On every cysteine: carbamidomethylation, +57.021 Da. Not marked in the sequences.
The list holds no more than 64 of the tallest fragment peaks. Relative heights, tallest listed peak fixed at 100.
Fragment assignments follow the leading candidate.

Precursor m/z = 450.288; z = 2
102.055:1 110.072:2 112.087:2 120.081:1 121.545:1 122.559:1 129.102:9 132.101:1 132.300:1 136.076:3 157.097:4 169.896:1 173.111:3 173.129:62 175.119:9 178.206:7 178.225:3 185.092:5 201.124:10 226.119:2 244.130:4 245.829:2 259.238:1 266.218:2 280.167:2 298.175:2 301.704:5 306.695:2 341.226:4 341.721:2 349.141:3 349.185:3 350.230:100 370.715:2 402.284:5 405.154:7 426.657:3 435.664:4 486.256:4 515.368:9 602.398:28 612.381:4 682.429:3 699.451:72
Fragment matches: y1 +R at 175.119; y3 +VK at 402.284; y4 +L at 515.368; y5 +S at 602.398; y5++ at 301.704; y6 +P at 699.451; y6++ at 350.230; b2 +SL at 201.124; b3 +P at 298.175; y6-NH3 at 682.429; y6-H2O++ at 341.226; b3-H2O at 280.167; a2 at 173.129; int(PS-CO) at 157.097; int(PS) at 185.092; immonium R-NH3 at 112.087
Putative peptide: SLPSLVKR
Probability correct: 99%
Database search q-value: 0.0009 | Measured neutral mass: 898.561 Da | Order not shown by the fragments: S1-L2, V6-K7

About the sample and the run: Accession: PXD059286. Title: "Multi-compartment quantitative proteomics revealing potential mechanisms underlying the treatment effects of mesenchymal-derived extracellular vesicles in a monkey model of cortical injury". Sample from Macaca mulatta. Sample details: material: depleted plasma; health: cortical injury of primary motor cortex; time: 14 days after injury (before second infusion). The protease used was trypsin. MS2 spectra: HCD, acquired on Orbitrap Fusion Lumos.